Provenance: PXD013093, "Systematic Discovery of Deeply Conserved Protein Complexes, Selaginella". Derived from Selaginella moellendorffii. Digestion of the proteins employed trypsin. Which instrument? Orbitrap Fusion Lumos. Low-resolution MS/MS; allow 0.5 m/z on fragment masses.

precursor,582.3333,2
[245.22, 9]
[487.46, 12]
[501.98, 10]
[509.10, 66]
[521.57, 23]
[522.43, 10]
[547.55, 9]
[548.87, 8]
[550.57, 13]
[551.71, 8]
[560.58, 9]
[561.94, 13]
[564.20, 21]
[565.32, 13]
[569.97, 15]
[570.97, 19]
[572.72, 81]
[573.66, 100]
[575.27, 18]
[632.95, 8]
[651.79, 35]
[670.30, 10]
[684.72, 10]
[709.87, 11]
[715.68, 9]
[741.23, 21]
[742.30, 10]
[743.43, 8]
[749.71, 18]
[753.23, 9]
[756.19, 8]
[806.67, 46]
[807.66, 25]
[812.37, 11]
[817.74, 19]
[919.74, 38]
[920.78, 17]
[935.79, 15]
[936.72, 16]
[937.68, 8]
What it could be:
  FPLGYVQAIR (prob. 98%)
Monoisotopic mass: 1162.6499 Da | Backbone bonds with an ion: 5 of 9 | Measured neutral mass: 1162.652 Da
Explained peaks: 245.22 -> b2; 487.46 -> y4; 509.10 -> y9++; 560.58 -> b5-H2O; 573.66 -> parent-H2O++; 749.71 -> y6; 806.67 -> y7; 807.66 -> y7 13C; 919.74 -> y8; 920.78 -> y8 13C